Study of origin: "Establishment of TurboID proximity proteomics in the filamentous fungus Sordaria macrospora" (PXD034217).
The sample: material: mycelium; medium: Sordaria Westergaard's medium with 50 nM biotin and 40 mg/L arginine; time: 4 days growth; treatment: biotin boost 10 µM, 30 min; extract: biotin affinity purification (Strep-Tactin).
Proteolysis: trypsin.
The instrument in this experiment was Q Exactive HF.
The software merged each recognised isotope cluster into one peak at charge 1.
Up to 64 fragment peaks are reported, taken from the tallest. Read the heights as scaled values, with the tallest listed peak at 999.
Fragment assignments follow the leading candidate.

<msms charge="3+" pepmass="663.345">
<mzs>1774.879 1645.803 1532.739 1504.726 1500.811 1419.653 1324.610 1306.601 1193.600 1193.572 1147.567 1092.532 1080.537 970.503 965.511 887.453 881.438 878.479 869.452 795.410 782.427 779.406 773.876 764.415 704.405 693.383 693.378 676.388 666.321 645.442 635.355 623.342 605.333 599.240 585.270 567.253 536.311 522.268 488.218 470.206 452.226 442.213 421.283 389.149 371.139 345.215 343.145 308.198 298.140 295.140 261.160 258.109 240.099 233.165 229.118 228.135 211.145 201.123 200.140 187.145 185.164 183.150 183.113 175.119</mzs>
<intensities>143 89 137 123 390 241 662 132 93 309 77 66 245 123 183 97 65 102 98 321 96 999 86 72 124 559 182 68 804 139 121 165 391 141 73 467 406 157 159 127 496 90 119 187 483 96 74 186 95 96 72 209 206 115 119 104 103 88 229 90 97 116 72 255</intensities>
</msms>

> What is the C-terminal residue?
It is arginine (R).

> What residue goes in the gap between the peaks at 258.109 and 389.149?
The two peaks differ by 131.040; this matches methionine (M), residue mass 131.040.

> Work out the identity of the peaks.
175.12 y1 +R; 452.23 y3 +YN; 567.25 y4 +D; 666.32 y5 +V; 779.41 y6 +L; 878.48 y7 +V; 965.51 y8 +S; 1080.54 y9 +D; 1500.81 y13; 258.11 b2 +EQ; 389.15 b3 +M; 488.22 b4 +V; 585.27 b5 +P; 795.41 b7 +PL; 693.38 y12-H2O++; 240.10 b2-H2O; 371.14 b3-H2O; 470.21 b4-H2O; 1092.53 b10-H2O; 183.15 internal-PL-CO; 201.12 internal-LD-CO; 211.15 internal-PL; 229.12 internal-LD; 308.20 internal-PPL; 421.28 internal-PPLL; 536.31 internal-PPLLD; 623.34 internal-PPLLDS

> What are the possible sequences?
#1 EQMVPPLLDSVLVDYNR - 99%

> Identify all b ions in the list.
b2, b3, b4, b5 and b7.

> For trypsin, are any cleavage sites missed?
No.

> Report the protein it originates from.
Importin N-terminal domain-containing protein (SMACR_02502, A0A8S8ZG42), residues 772 to 788.

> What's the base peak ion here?
Ion y6 is the peak at m/z 779.406: the last 6 residues (LVDYNR), charge 1+.